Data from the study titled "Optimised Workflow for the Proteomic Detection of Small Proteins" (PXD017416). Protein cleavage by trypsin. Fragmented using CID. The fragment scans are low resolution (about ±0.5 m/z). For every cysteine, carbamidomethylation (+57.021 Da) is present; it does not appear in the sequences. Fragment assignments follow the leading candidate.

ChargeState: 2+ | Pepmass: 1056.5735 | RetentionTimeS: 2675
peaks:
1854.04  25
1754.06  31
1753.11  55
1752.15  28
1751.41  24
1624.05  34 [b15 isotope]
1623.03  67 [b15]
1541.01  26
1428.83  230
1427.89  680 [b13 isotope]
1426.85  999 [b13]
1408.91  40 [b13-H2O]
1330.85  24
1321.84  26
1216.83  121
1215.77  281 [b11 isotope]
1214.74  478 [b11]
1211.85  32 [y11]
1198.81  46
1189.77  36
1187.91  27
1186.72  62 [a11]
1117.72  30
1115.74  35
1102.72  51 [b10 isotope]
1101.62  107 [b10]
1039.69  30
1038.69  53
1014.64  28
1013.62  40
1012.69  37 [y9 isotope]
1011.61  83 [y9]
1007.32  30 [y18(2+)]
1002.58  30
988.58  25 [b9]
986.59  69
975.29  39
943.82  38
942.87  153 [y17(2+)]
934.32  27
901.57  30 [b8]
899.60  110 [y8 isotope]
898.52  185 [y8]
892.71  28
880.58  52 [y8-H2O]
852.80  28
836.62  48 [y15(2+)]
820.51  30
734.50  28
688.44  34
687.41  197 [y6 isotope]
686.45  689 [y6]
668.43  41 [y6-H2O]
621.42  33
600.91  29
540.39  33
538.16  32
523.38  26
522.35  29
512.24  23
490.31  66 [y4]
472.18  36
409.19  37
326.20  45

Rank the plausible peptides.
VEVIGCSRSLLPDPVETLK (very high, 99%)

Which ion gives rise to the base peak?
m/z 1426.85 is due to b13, that is, the first 13 residues (VEVIGCSRSLLPD), charge 1+.